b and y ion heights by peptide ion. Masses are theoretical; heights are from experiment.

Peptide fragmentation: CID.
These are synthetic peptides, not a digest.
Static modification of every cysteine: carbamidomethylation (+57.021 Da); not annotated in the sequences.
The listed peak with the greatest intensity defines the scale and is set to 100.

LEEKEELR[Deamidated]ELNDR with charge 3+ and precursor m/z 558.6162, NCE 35
ion 175.119: 6 y1
ion 243.134: 37 b2
ion 259.140: 6 y4++
ion 290.146: 9 y2
ion 315.161: 7 b5++
ion 323.661: 5 y5++
ion 372.177: 13 b3
ion 379.682: 2 b6++
ion 402.204: 24 y6++
ion 404.189: 58 y3
ion 436.224: 21 b7++
ion 458.746: 16 y7++
ion 500.271: 15 b4
ion 514.767: 64 b8++
ion 517.273: 64 y4
ion 523.267: 38 y8++
ion 579.288: 20 b9++
ion 587.789: 13 y9++
ion 629.314: 11 b5
ion 635.830: 21 b10++
ion 646.315: 100 y5
ion 651.836: 22 y10++
ion 692.851: 5 b11++
ion 716.357: 76 y11++
ion 750.365: 8 b12++
ion 758.357: 17 b6
ion 780.879: 28 y12++
ion 803.401: 8 y6
ion 871.441: 29 b7
ion 916.485: 12 y7
ion 1028.526: 4 b8
ion 1045.527: 2 y8
ion 1157.568: 3 b9

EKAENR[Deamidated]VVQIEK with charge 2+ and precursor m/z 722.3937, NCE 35
ion 258.145: 31 b2
ion 276.155: 28 y2
ion 329.182: 4 b3
ion 358.221: 4 y6++
ion 389.239: 26 y3
ion 458.225: 4 b4
ion 517.298: 28 y4
ion 528.278: 8 b9++
ion 558.306: 2 y9++
ion 572.267: 22 b5
ion 584.820: 5 b10++
ion 593.825: 6 y10++
ion 616.366: 49 y5
ion 649.341: 10 b11++
ion 657.872: 100 y11++
ion 715.435: 76 y6
ion 729.353: 6 b6
ion 828.421: 9 b7
ion 872.520: 12 y7
ion 927.489: 22 b8
ion 986.563: 16 y8
ion 1055.548: 19 b9
ion 1115.605: 20 y9
ion 1168.632: 26 b10
ion 1186.643: 39 y10
ion 1297.675: 30 b11

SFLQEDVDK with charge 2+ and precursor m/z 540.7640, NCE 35
ion 235.108: 43 b2
ion 262.140: 8 y2
ion 348.192: 19 b3
ion 361.208: 3 y3
ion 367.172: 1 y6++
ion 423.714: 45 y7++
ion 476.250: 20 b4
ion 497.248: 7 y8++
ion 605.293: 38 b5
ion 720.320: 3 b6
ion 733.336: 55 y6
ion 819.388: 7 b7
ion 846.420: 100 y7
ion 934.415: 5 b8